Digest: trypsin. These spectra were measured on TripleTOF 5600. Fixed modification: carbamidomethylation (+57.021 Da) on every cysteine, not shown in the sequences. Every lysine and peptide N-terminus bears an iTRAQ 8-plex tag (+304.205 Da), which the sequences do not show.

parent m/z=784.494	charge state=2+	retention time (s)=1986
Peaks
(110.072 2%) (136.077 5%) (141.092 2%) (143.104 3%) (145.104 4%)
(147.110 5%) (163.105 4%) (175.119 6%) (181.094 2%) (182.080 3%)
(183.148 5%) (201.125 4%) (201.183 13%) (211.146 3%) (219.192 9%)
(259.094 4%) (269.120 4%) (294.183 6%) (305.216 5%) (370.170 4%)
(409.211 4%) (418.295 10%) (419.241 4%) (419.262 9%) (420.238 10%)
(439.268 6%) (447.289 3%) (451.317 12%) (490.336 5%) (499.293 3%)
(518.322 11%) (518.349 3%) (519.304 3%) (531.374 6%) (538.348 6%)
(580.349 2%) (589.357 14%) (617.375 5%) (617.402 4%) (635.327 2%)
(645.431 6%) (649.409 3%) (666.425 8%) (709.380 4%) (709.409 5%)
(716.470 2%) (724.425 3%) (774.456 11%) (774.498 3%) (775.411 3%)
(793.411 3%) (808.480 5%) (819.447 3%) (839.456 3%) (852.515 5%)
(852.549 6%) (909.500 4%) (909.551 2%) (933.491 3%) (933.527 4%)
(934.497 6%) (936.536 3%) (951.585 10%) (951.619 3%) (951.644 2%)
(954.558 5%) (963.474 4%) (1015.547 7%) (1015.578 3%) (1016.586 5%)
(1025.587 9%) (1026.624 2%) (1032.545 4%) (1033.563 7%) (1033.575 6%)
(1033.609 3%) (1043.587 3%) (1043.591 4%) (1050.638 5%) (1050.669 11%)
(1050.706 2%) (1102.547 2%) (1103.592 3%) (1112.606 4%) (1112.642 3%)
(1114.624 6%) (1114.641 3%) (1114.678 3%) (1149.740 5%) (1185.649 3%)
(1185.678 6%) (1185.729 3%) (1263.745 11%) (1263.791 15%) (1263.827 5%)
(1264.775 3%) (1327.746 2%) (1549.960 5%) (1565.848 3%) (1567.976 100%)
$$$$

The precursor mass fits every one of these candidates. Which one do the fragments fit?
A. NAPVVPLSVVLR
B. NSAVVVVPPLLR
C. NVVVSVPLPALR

C.

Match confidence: 98%
Annotation: 1567.976 = precursor, 1263.745 = b10-NH3, 518.322 = b2, 1050.669 = y10, 951.585 = y9, 419.262 = b1, 666.425 = y6, 175.119 = y1, 439.268 = y4-NH3, 852.515 = y8, 490.336 = a2, 1149.740 = y11, 617.402 = b3, 649.409 = y6-NH3, 716.470 = b4